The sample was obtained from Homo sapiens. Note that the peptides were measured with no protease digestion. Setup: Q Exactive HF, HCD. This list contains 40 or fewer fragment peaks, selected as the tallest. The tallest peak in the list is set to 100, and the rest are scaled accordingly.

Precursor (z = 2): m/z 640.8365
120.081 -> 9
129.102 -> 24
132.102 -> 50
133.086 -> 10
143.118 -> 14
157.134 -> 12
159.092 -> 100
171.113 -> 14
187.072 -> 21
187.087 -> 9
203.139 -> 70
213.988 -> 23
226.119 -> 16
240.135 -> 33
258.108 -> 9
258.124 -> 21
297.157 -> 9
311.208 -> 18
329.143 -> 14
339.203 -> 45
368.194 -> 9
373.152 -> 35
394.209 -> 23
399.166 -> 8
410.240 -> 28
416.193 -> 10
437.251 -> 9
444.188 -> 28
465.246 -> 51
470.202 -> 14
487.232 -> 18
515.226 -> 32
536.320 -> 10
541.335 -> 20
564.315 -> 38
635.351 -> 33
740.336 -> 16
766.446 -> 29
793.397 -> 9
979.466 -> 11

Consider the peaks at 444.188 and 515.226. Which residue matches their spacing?
For a gap of 71.038, the match is alanine (A), with residue mass 71.037.

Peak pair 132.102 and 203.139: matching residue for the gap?
They sit 71.037 apart, and that matches alanine (A) (residue mass 71.037).

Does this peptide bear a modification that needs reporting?
The answer is no.

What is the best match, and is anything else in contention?
GEWAAPGAPAAVAL
Confidence in the match: very strong, 99%
Other possibilities: none in contention

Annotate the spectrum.
132.10 y1 | 143.12 int. AV-CO | 159.09 imm. W | 171.11 int. AV | 187.07 b2 | 203.14 y2 | 226.12 int. APG | 240.14 int. AAP | 258.12 int. WA | 297.16 int. AAPG | 339.20 int. PAAV | 373.15 b3 | 394.21 int. PGAPA | 410.24 int. PAAVA | 416.19 a4 | 444.19 b4 | 465.25 int. PGAPAA | 487.23 a5 | 515.23 b5 | 541.34 y6 | 740.34 b8 | 766.45 y9 | 979.47 b11

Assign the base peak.
The peak at m/z 159.092 belongs to imm. W, i.e. the immonium ion of tryptophan.